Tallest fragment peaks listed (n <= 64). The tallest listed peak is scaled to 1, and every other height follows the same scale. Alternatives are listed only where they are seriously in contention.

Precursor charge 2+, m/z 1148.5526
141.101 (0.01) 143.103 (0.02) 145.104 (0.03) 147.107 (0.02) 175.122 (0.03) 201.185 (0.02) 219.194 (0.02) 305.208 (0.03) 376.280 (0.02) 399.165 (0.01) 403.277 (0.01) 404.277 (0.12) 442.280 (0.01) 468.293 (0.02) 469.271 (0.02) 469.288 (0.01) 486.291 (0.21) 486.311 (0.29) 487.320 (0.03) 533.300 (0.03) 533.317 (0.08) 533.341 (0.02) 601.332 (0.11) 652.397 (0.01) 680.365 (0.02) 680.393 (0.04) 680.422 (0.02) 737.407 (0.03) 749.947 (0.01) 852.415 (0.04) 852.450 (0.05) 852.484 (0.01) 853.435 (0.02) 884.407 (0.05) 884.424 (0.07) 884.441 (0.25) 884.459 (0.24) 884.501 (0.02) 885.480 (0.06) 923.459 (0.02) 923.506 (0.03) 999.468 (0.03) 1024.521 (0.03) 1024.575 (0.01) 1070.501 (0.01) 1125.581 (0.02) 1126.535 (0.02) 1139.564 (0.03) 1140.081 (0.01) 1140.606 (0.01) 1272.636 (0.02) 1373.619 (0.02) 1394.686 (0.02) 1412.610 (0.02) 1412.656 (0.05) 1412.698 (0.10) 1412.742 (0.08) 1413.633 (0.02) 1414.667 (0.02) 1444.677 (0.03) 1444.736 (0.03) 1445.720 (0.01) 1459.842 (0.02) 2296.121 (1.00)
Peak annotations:
175.122  y1 +R
486.311  y4 +PTI
601.332  y5 +D
884.441  y8 +PAD
999.468  y9 +D
1070.501  y10 +A
1444.677  y14
404.277  b1 +(+304.21)-V
533.317  b2 +E
680.393  b3 +F
737.407  b4 +G
852.450  b5 +D
1024.521  b7 +AT
1125.581  b8 +T
1412.698  b11 +TAD
468.293  y4-H2O
469.271  y4-NH3
1394.686  b11-H2O
376.280  a1
652.397  a3
1139.564  precursor-H2O(2+)
2296.121  precursor
First choice: (+304.21)-VEFGDATTTADPADDPTIR
Match confidence: firm
Lower-ranked matches: nothing close
Modified residues: an iTRAQ 8-plex tag on the N-terminus; Molecular formula: C91[13C]7H154N25[15N]O37; Calculated monoisotopic mass: 2295.1173 Da; Precursor error: -11.6 ppm; Intensity explained: 61%; Backbone bonds with an ion: 13 of 18; Protein: Pyrophosphate--fructose 6-phosphate 1-phosphotransferase subunit alpha (PFP-ALPHA, A0A445B0R4); Position in protein: 71-89; Species: Arachis hypogaea; Neutral mass: 2295.091 Da

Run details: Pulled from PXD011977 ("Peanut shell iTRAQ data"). Organism(s): Arachis hypogaea. Sample conditions: run type: fraction series; material: shell; extract: high-pH reversed-phase peptide fraction; itraq channels: mixed treatment conditions. Protease for the digest: trypsin. Spectrometer: TripleTOF 5600.